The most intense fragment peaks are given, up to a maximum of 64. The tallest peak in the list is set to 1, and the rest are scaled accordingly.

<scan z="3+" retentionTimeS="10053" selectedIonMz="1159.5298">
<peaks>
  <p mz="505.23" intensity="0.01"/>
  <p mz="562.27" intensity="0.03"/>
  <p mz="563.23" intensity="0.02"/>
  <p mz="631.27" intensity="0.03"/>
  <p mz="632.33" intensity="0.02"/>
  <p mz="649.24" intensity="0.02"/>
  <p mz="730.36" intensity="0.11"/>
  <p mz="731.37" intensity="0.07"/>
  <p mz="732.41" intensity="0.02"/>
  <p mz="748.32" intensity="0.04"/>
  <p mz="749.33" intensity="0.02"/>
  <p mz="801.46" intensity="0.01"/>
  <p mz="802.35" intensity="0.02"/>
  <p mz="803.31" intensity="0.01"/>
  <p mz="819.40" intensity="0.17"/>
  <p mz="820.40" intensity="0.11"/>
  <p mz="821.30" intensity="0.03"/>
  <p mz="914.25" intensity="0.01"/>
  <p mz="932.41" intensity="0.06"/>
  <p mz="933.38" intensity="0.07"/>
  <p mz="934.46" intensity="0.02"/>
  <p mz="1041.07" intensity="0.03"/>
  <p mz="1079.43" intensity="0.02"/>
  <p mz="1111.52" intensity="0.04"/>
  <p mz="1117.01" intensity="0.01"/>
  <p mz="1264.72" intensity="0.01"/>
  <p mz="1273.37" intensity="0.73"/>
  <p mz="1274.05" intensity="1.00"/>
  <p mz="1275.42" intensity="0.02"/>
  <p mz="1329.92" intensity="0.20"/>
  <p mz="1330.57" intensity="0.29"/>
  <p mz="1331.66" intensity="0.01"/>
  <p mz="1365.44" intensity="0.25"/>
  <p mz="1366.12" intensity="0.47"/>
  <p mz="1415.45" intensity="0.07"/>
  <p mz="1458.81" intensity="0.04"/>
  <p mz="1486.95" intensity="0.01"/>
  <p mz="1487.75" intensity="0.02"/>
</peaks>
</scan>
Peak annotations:
m/z 1273.37: y(18)++
m/z 1329.92: y(19)++
m/z 1365.44: y(20)++
m/z 562.27: b(5)
m/z 748.32: b(7)
m/z 819.40: b(8)
m/z 932.41: b(9)
m/z 631.27: b(6)-H2O
m/z 730.36: b(7)-H2O
m/z 749.33: b(7) M+1
m/z 820.40: b(8) M+1
Ranked matches:
- (+42.01)-SLDFGSVALPVQNEDEEYDEEDYEREK(+229.16) (high)
PTMs: acetylation on the N-terminus and a TMT 6/10/11-plex tag on K27 | Elemental formula: C147[13C]4H223N34[15N]O59 | Calculated mass: 3475.5630 Da | Precursor mass error: +1.3 ppm | Bond coverage: 4 of 26 | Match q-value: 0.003 | Measured neutral mass: 3475.568 Da | Residues whose order the peaks leave open: S1-G5, S6-V7, P10-K27

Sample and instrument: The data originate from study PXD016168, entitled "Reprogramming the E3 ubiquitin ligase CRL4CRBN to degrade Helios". The material is from Homo sapiens. Conditions of this sample: run type: fraction series; strain: Jurkat; material: cells; health: T-cell acute lymphoblastic leukemia cell line; time: 4 hours; tmt channels: vehicle (DMSO) x3, ALV1 1 µM, ALV2 1 µM; fraction: 4. The proteins underwent trypsin digestion. MS2 spectra: CID, acquired on Orbitrap Fusion Lumos. Expect fragment mass errors of up to 0.5 m/z.